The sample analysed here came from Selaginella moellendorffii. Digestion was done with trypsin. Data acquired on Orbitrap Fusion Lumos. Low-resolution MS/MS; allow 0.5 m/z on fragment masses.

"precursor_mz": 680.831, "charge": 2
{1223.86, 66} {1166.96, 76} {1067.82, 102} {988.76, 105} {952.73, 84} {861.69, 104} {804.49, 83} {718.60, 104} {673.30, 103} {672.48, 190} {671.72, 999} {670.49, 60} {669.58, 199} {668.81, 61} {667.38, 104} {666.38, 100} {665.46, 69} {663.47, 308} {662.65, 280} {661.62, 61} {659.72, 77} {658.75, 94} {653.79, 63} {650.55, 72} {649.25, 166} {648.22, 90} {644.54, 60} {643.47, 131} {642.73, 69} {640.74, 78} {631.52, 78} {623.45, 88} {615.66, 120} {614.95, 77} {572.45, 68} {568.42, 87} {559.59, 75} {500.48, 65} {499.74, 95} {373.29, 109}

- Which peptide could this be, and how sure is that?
  HGVDAYPFTPEK (0.99)

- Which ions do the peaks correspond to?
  [(373.29, "y3"), (643.47, "b6"), (644.54, "b6 isotope"), (671.72, "precursor-H2O 2+"), (718.60, "y6"), (952.73, "y8"), (988.76, "b9"), (1067.82, "y9"), (1166.96, "y10"), (1223.86, "y11")]

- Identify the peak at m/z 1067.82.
  Ion: y9. m/z: 1067.82. Corresponds to the last 9 residues (DAYPFTPEK), charge 1+.

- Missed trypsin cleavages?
  None present.

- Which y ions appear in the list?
  y3, y6, y8, y9, y10 and y11.

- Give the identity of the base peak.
  m/z 671.72: precursor-H2O 2+, the whole peptide after loss of water.